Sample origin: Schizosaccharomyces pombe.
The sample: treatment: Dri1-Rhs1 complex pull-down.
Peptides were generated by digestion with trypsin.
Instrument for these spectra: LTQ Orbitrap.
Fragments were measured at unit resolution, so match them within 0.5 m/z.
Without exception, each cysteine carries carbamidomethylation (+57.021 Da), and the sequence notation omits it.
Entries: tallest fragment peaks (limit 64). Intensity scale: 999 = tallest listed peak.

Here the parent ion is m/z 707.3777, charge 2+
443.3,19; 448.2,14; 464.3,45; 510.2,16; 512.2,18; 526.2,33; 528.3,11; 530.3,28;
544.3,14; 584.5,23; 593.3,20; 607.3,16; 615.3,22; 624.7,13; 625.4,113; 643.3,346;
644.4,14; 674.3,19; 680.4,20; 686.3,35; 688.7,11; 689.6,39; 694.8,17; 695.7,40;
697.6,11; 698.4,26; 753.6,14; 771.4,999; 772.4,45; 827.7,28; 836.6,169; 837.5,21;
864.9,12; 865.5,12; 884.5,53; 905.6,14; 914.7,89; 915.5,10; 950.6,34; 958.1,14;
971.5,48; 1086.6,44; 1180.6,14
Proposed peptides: {"LDVDSLPPITESK": "99%"}
Modified residues: none; Calculated mass: 1412.7399 Da; Precursor mass error: +0.7 ppm; Bond coverage: 7 of 12
Matched peaks:
m/z 464.3: y4
m/z 530.3: b5
m/z 584.5: y11-H2O++
m/z 593.3: y11++
m/z 615.3: a6
m/z 625.4: b6-H2O
m/z 643.3: b6
m/z 644.4: b6 iso1
m/z 698.4: p-H2O++
m/z 771.4: y7
m/z 772.4: y7 iso1
m/z 837.5: b8
m/z 884.5: y8
m/z 950.6: b9
m/z 971.5: y9
m/z 1086.6: y10